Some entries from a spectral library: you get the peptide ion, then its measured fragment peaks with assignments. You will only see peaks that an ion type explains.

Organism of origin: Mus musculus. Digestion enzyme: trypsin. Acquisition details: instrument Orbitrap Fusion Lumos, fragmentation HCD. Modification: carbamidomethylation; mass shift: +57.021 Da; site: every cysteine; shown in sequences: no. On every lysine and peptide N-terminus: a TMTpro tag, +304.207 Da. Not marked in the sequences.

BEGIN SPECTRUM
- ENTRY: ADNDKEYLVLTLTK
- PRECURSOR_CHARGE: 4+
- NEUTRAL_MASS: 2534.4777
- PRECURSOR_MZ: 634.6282
m/z;rel. int.;Annotation
102.055;42;E immonium
136.076;355;Y immonium
185.165;40;int LV-28
187.144;74;int LT-28
197.128;38;int LT-18
213.160;25;int LV
215.139;59;int LT
305.214;100;intact tag
376.252;25;b1
451.320;464;y1
491.278;45;b2
534.357;25;y2-18
552.368;613;y2
562.351;40;int KE
568.317;36;b5-17(2+)
576.829;211;b5(2+)
605.323;24;b3
641.350;999;b6(2+)
647.442;35;y3-18
665.453;169;y3
720.346;70;b4
722.883;782;b7(2+)
748.488;35;y4-18
766.500;172;y4
779.424;732;b8(2+)
828.959;352;b9(2+)
861.573;32;y5-18
879.581;56;y5
927.021;115;b11-18(2+)
960.643;19;y6-18
END SPECTRUM
Confidence in the match: very strong